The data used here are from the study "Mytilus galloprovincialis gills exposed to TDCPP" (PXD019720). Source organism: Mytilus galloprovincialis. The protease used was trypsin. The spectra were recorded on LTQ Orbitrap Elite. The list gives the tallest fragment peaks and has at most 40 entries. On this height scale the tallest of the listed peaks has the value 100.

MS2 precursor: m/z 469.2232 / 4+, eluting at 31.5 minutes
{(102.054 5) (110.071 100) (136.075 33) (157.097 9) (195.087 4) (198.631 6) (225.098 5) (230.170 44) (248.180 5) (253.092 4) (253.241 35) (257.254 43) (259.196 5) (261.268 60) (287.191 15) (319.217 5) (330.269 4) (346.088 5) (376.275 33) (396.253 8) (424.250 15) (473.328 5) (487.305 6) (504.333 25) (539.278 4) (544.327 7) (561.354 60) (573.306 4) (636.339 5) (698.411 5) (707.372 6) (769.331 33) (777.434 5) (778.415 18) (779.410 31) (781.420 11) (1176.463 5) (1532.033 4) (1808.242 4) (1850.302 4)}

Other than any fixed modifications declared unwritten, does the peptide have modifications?
Yes. Modification(s): a TMT 6/10/11-plex tag on the N-terminus and a TMT 6/10/11-plex tag on K12.

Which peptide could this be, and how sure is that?
(tmt)-GHDDDYEDHGQK(tmt) - 0.99

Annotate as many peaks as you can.
imm E at 102.054 | imm H at 110.071 | imm Y at 136.075 | int. HG at 195.087 | int. HD-CO at 225.098 | whole tag at 230.170 | int. HD at 253.092 | a1 at 259.196 | b1 at 287.191 | int. DDD at 346.088 | y1 at 376.275 | a2 at 396.253 | b2 at 424.250 | y2-NH3 at 487.305 | y2 at 504.333 | b3 at 539.278 | y3-NH3 at 544.327 | y3 at 561.354 | y4 at 698.411 | b5 at 769.331 | b8 at 1176.463

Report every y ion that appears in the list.
y1, y2, y3 and y4.

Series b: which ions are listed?
b1, b2, b3, b5 and b8.